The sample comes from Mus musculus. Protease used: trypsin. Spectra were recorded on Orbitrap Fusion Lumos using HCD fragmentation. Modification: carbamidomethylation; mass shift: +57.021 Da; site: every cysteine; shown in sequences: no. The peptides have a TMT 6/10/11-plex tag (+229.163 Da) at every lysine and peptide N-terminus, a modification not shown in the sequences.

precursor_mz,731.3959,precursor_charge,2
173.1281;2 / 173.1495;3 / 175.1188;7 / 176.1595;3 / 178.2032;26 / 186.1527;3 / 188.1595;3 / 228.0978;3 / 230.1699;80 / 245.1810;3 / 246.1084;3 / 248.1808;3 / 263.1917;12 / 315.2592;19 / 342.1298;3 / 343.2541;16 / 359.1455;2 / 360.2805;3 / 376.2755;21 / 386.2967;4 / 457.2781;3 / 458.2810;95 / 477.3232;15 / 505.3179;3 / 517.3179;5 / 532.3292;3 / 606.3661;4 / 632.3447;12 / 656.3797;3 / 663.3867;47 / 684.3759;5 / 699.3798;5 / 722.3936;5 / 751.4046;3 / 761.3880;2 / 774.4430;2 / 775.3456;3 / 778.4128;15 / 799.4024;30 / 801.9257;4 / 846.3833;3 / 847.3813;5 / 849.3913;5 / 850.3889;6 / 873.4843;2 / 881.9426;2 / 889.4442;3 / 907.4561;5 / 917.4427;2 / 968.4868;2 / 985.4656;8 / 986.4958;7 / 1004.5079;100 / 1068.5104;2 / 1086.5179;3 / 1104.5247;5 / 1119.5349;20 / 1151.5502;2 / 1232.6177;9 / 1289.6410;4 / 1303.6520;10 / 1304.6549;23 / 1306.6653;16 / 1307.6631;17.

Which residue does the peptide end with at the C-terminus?
Lysine, written K.

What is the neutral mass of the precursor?
The neutral mass is 1460.777 Da, from (m/z − 1.00728) × 2.

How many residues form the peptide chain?
Residue count: 9.

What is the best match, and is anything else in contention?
{"IDPEDGETK": "99%"}

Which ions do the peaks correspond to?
{"y1": 376.2755, "y2": 477.3232, "y3": 606.3661, "y4": 663.3867, "y5": 778.4128, "y6": 907.4561, "y7": 1004.5079, "y8": 1119.5349, "b1": 343.2541, "b2": 458.2810, "b4": 684.3759, "b5": 799.4024, "b7": 985.4656, "b8": 1086.5179, "y5-NH3": 761.3880, "y6-H2O": 889.4442, "y7-H2O": 986.4958, "b8-H2O": 1068.5104, "a1": 315.2592, "a4": 656.3797, "precursor-H2O²⁺": 722.3936, "int(DPE)": 342.1298, "tag ion": 230.1699}

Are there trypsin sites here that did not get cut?
No, none.

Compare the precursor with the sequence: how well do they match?
Theoretical m/z 731.3955; mass error +0.6 ppm.

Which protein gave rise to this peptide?
Immunoglobulin heavy variable 14-2 (Ighv14-2, A0A075B5R7), residues 70 to 78 (other genes whose proteins hold it: 14).